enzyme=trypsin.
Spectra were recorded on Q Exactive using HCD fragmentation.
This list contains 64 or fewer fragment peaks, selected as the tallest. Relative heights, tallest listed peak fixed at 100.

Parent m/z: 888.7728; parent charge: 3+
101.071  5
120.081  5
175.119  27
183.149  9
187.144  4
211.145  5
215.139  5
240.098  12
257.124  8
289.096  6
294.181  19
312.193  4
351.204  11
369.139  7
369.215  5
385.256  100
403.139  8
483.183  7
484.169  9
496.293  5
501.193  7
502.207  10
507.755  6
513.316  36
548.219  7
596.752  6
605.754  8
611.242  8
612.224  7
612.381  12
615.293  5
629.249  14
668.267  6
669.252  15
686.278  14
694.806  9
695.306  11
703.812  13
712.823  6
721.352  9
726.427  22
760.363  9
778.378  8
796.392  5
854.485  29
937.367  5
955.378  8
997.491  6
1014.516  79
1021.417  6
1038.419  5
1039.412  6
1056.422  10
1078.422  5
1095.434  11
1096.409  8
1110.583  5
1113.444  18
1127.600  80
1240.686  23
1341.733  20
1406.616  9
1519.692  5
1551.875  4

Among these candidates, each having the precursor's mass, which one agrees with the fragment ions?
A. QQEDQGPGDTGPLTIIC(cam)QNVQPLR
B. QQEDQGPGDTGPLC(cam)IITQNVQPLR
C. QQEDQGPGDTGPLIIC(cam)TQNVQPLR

A

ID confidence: very strong
Peak assignments: 101.07 a1+, 175.12 y1+, 183.15 internal PL-CO, 187.14 internal LT-CO, 211.15 internal PL, 215.14 internal LT, 240.10 b2-NH3+, 257.12 b2+, 289.10 internal C(cam)Q, 294.18 internal PLT-H2O, 312.19 internal PLT, 369.14 b3-NH3+, 369.22 internal TGPL, 385.26 y3+, 403.14 internal C(cam)QN, 483.18 b4-H2O+, 484.17 b4-NH3+, 496.29 y4-NH3+, 501.19 b4+, 502.21 internal C(cam)QNV, 513.32 y4+, 611.24 b5-H2O+, 612.22 b5-NH3+, 612.38 y5+, 629.25 b5+, 668.27 b6-H2O+, 669.25 b6-NH3+, 686.28 b6+, 726.43 y6+, 854.49 y7+, 937.37 b9-H2O+, 955.38 b9+, 997.49 y8-NH3+, 1014.52 y8+, 1038.42 b10-H2O+, 1056.42 b10+, 1095.43 b11-H2O+, 1096.41 b11-NH3+, 1110.58 y9-NH3+, 1113.44 b11+, 1127.60 y9+, 1240.69 y10+, 1341.73 y11+, 1406.62 b14-H2O+, 1519.69 b15-H2O+, 1551.88 y13+